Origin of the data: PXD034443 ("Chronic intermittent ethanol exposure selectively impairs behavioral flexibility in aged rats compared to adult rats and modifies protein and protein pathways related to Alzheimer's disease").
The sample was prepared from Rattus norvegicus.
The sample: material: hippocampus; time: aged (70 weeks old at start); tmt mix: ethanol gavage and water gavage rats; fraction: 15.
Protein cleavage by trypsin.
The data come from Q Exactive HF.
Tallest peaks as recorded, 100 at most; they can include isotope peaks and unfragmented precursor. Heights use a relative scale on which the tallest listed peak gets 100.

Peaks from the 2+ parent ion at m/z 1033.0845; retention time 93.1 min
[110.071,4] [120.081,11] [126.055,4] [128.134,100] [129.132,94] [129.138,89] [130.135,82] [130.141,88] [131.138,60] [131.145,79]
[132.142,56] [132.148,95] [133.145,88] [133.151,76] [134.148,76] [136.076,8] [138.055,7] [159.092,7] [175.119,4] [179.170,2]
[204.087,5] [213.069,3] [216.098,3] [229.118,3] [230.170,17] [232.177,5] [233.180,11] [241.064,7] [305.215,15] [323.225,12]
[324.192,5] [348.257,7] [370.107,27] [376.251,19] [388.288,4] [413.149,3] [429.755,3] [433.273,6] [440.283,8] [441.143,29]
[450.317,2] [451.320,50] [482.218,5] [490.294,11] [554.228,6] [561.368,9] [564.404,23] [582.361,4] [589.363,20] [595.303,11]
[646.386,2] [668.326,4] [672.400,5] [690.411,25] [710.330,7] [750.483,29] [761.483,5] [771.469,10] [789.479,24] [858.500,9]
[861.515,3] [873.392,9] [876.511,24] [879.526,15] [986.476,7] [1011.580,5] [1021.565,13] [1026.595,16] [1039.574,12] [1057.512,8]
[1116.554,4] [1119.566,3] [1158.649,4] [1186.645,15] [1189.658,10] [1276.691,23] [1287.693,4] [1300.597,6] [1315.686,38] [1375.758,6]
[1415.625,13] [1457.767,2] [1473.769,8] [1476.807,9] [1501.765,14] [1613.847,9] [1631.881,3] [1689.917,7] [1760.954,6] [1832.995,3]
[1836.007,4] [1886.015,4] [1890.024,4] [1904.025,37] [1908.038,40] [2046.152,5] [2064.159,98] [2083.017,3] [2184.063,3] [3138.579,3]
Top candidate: (tmtpro)-AGGVTVSYFEWLK(tmtpro)
ID confidence: 99%
Monoisotopic mass: 2064.1541 Da | Precursor mass error: +0.2 ppm | Cleavages seen: 12 of 12 | From protein: Glutamate dehydrogenase 1, mitochondrial (Glud1, P10860) | Residues whose order the peaks leave open: none
Assignments: 120.081 -> imm F, 128.134 -> reporter ion, 129.132 -> reporter ion, 129.138 -> reporter ion, 130.135 -> reporter ion, 130.141 -> reporter ion, 131.138 -> reporter ion, 131.145 -> reporter ion, 132.142 -> reporter ion, 132.148 -> reporter ion, 133.145 -> reporter ion, 133.151 -> reporter ion, 134.148 -> reporter ion, 136.076 -> imm Y, 159.092 -> imm W, 305.215 -> intact tag, 348.257 -> a1, 376.251 -> b1, 433.273 -> b2, 451.320 -> y1, 490.294 -> b3, 561.368 -> a4, 564.404 -> y2, 589.363 -> b4, 672.400 -> b5-H2O, 690.411 -> b5, 750.483 -> y3, 761.483 -> a6, 771.469 -> b6-H2O, 789.479 -> b6, 858.500 -> b7-H2O, 861.515 -> y4-H2O, 876.511 -> b7, 879.526 -> y4, 1011.580 -> a8, 1021.565 -> b8-H2O, 1026.595 -> y5, 1039.574 -> b8, 1158.649 -> a9, 1186.645 -> b9, 1189.658 -> y6, 1276.691 -> y7, 1287.693 -> a10, 1315.686 -> b10, 1375.758 -> y8, 1473.769 -> a11, 1476.807 -> y9, 1501.765 -> b11, 1689.917 -> y12